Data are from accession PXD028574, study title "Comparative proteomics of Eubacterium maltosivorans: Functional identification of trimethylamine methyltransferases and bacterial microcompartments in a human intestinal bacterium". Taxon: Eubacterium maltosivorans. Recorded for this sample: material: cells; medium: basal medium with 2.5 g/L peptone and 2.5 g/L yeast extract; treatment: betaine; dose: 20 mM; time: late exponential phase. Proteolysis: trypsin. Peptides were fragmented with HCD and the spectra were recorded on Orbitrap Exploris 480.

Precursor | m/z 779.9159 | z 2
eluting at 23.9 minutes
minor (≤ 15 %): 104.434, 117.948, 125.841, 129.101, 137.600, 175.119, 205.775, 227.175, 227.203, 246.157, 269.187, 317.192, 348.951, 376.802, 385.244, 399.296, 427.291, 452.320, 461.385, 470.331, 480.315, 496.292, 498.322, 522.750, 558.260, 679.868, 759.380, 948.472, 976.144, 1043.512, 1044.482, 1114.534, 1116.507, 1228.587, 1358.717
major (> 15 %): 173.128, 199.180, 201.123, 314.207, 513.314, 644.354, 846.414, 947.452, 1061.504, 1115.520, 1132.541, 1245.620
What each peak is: y1 +R (175.12), y2 +A (246.16), y3 +A (317.19), y5 +PV (513.31), y6 +M (644.35), y7 +D (759.38), y8 +S (846.41), y9 +T (947.45), y10 +N (1061.50), y11 +A (1132.54), y12 +I (1245.62), y13 +L (1358.72), b2 +TV (201.12), b3 +L (314.21), b4 +I (427.29), y5-NH3 (496.29), y10-NH3 (1044.48), y11-H2O (1114.53), y11-NH3 (1115.52), y11-NH3++ (558.26), y12-NH3 (1228.59), b5-H2O (480.32), a2 (173.13), a4 (399.30), internal LI-CO (199.18), internal LI (227.18)
Plausible peptides:
1) TVLIANTSDMPVAAR, probability 99%
Calculated mass: 1557.8185 Da
Precursor mass error: -0.8 ppm
Bond coverage: 12 of 14
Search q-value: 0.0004
From protein: V-type ATP synthase alpha chain (atpA, A0A4P9CF48)
Protein positions: 290-304
Taxon: Eubacterium maltosivorans
Neutral mass: 1557.817 Da